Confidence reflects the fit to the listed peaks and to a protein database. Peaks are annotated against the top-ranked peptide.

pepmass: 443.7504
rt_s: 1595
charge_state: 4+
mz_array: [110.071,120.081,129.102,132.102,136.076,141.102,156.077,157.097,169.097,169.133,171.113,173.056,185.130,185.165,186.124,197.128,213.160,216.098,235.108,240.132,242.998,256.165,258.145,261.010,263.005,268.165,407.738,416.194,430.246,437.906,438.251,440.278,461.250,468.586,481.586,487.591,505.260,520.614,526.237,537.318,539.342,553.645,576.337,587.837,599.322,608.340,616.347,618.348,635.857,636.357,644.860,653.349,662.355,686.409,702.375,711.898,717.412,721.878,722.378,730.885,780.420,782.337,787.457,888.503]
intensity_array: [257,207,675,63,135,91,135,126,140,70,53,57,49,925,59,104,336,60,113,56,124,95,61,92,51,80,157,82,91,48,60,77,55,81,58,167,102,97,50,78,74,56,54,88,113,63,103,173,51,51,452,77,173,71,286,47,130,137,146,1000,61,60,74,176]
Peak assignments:
* 730.89 = y14++
* 185.17 = a2
* 129.10 = internal-VG-CO
* 644.86 = y12++
* 213.16 = b2
* 702.38 = y13++
* 110.07 = imm(H)
* 120.08 = imm(F)
* 888.50 = y7
* 487.59 = y14+++
* 722.38 = y14-NH3++
* 721.88 = y14-H2O++
* 156.08 = y1
* 157.10 = internal-VG
* 616.35 = y11++
* 520.61 = y15+++
* 430.25 = y12+++
* 587.84 = y10++
* 468.59 = y13+++
* 537.32 = y9++
* 440.28 = y3
* 539.34 = y4
* 787.46 = y6
* 686.41 = y5
* 780.42 = y15++
* 216.10 = internal-GGT
* 186.12 = internal-GK
* 173.06 = internal-GD
* 636.36 = y12-H2O++ isotope
* 635.86 = y12-H2O++
What it could be:
  VLVGDGGTGKTTFVKRH (firm, 99%)
Mods: none
Formula: C78H130N24O23
Theoretical neutral mass: 1770.9741 Da
Share of listed intensity explained: 68%
Bonds covered: 13 of 16
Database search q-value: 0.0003
Source protein: GTP-binding nuclear protein Ran (RAN, P62826)
Location: 14-30
Protein's organism: Homo sapiens
Residues whose order the peaks leave open: V1-L2, G9-K10, K15-R16

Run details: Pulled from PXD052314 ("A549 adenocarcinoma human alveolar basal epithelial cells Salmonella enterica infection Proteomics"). Organisms in this study: Escherichia coli and Homo sapiens. Sample preparation did not include digestion with a protease. Instrument and fragmentation method: Orbitrap Exploris 480, HCD.